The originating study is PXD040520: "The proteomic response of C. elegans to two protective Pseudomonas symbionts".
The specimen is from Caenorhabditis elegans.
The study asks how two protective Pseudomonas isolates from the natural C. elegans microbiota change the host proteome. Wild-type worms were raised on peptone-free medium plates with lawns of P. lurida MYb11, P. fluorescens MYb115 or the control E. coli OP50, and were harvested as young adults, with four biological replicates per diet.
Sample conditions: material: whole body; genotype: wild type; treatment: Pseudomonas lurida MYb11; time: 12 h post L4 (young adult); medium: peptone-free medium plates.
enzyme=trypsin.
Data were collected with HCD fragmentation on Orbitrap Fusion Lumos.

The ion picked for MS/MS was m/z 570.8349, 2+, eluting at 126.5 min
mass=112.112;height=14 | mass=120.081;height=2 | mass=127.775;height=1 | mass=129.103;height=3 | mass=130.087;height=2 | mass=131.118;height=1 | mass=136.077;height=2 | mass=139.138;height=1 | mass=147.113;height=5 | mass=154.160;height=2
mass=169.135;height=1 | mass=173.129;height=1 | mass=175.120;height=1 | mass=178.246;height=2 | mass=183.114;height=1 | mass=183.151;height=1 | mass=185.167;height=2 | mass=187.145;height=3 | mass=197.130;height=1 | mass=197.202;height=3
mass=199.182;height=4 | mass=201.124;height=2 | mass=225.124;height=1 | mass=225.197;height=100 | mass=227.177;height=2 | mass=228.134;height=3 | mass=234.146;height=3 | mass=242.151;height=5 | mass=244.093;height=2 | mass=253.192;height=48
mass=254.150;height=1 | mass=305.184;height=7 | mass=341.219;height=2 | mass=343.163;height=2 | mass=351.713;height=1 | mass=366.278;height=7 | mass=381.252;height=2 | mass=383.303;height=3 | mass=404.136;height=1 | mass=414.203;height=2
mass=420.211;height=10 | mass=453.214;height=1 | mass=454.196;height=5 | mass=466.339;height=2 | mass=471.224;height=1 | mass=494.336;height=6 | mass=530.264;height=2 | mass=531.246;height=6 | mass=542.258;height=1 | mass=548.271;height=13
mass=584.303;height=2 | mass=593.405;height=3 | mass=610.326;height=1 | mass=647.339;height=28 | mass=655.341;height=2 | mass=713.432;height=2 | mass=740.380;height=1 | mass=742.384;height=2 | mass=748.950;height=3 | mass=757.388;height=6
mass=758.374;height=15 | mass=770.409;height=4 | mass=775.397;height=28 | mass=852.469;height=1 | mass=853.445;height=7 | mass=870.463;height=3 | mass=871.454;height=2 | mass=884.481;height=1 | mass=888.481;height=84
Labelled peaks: 147.113 = y1 +K, 234.146 = y2 +S, 305.184 = y3 +A, 420.211 = y4 +D, 548.271 = y5 +Q, 647.339 = y6 +V, 775.397 = y7 +Q, 888.481 = y8 +L, 253.192 = b2 +[Delta:H(2)C(2)]-LL, 366.278 = b3 +L, 494.336 = b4 +Q, 593.405 = b5 +V, 129.103 = y1-H2O, 130.087 = y1-NH3, 530.264 = y5-H2O, 531.246 = y5-NH3, 757.388 = y7-H2O, 758.374 = y7-NH3, 870.463 = y8-H2O, 871.454 = y8-NH3, 112.112 = a1, 225.197 = a2, 466.339 = a4, 199.182 = internal-LL-CO, 227.177 = internal-LL, 228.134 = internal-QV, 242.151 = internal-LQ, 244.093 = internal-QD, 341.219 = internal-LQV, 343.163 = internal-VQD, 414.203 = internal-VQDA, 471.224 = internal-QVQD
Best hit: [Delta:H(2)C(2)]-LLLQVQDASK
Certainty: 80%
Not ruled out: none of these [20%]